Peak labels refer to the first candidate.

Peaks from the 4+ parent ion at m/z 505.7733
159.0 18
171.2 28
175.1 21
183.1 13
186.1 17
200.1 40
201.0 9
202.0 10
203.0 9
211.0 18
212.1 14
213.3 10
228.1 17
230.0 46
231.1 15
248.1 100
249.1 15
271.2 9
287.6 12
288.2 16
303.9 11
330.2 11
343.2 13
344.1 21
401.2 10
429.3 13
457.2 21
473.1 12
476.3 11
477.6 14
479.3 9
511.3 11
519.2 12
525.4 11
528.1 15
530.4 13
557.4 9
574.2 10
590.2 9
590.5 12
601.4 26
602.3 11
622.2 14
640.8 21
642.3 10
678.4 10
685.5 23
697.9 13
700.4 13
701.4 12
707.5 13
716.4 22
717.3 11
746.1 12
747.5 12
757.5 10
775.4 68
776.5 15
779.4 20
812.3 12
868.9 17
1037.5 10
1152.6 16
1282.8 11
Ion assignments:
248.1  y2
476.3  y4
590.5  y5
775.4  y7
1037.5  y9
519.2  y9^2+
1152.6  y10
640.8  y11^2+
868.9  y15^2+
171.2  b2
716.4  b13^2+
700.4  y6-H2O
757.5  y7-H2O
776.5  y7 isotope
Rank 1: GILNDNIKDYVGKNLDTK
Probability: 99%
Modifications: none
Molecular formula: C88H146N24O30
Theoretical neutral mass: 2019.0637 Da
Precursor mass error: +0.2 ppm
Matched intensity: 33%
Bond coverage: 9 of 17
From protein: Lysine-specific demethylase RSBN1L (RSBN1L, Q6PCB5)
Protein positions: 294-311
Precursor neutral mass: 2019.064 Da

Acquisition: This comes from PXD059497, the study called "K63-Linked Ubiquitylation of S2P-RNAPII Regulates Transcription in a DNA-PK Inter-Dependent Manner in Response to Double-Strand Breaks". Biological source: Homo sapiens. The sample: strain: U2OS; material: cell lysate immunoprecipitate; treatment: neocarzinostatin; time: 2 h; antibody: S2P-RNAPII; extract: immunoprecipitation, on-bead digestion. The proteins had been digested by trypsin. MS2 spectra: HCD, acquired on Orbitrap Fusion Lumos. MS2 resolution: low (0.5 m/z tolerance).